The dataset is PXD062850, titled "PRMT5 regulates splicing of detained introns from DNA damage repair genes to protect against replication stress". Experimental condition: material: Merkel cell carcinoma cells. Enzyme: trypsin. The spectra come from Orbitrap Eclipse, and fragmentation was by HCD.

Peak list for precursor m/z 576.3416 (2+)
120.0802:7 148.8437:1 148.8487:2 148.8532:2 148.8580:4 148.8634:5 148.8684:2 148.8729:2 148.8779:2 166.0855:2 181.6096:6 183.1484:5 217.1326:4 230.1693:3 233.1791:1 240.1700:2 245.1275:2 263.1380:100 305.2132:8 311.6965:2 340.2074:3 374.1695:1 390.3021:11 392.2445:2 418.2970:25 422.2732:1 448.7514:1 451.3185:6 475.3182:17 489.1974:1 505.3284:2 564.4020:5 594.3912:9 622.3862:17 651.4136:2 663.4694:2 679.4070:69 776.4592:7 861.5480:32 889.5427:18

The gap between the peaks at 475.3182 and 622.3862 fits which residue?
Observed difference: 147.0680. Matching residue: phenylalanine (F). Residue mass: 147.0684.

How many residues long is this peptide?
The peptide has 8 residues.

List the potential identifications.
(tmtpro)-IGFGPIPF
Match probability: 0.99

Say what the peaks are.
263.1380 is y2 | 679.4070 is b4 | 861.5480 is a6 | 418.2970 is b1 | 889.5427 is b6 | 622.3862 is b3 | 475.3182 is b2 | 390.3021 is a1 | 594.3912 is a3 | 305.2132 is whole tag | 120.0802 is imm. F | 776.4592 is b5 | 166.0855 is y1 | 245.1275 is y2-H2O | 651.4136 is a4